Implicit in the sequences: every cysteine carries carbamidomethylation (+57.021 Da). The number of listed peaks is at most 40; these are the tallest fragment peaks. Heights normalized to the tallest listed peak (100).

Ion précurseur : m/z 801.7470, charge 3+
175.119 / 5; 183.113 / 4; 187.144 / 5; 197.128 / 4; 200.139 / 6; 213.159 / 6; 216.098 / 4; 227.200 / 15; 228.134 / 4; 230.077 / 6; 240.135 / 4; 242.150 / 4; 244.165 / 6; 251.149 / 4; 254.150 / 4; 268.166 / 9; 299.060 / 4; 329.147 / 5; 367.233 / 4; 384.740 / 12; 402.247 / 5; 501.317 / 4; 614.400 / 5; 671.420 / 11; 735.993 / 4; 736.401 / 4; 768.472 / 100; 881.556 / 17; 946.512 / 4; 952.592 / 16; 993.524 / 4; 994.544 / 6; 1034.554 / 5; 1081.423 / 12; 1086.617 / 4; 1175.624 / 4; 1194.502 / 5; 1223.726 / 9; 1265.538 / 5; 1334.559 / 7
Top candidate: GGDVFCWQMLASVAIPGLVINR
Certainty: high
Mods: only the fixed ones
Molecular formula: C108H171N29O29S2
Theoretical neutral mass: 2402.2239 Da
Protein match: Mitochondrial fission process protein 1 (bs13c01.y1, Q9VX02)
Residues: 90-111
Organism: Drosophila melanogaster
Annotated peaks: 175.12 y1 | 402.25 y3 | 501.32 y4 | 614.40 y5 | 671.42 y6 | 768.47 y7 | 384.74 y7^2+ | 881.56 y8 | 952.59 y9 | 230.08 b3 | 329.15 b4 | 1081.42 b9 | 1194.50 b10 | 1265.54 b11 | 1334.56 b12-H2O | 200.14 internal IN-CO | 213.16 internal LV | 228.13 internal IN | 268.17 internal IPG | 367.23 internal PGLV

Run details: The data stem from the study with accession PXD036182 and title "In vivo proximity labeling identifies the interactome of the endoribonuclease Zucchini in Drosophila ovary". Sample: Drosophila melanogaster. The sample: material: ovary; genotype: transgenic Zucchini-TurboID; treatment: bait: Zucchini-TurboID; extract: streptavidin-enriched biotinylated peptides. The enzyme used for digestion was trypsin. Acquisition: HCD on Orbitrap Eclipse.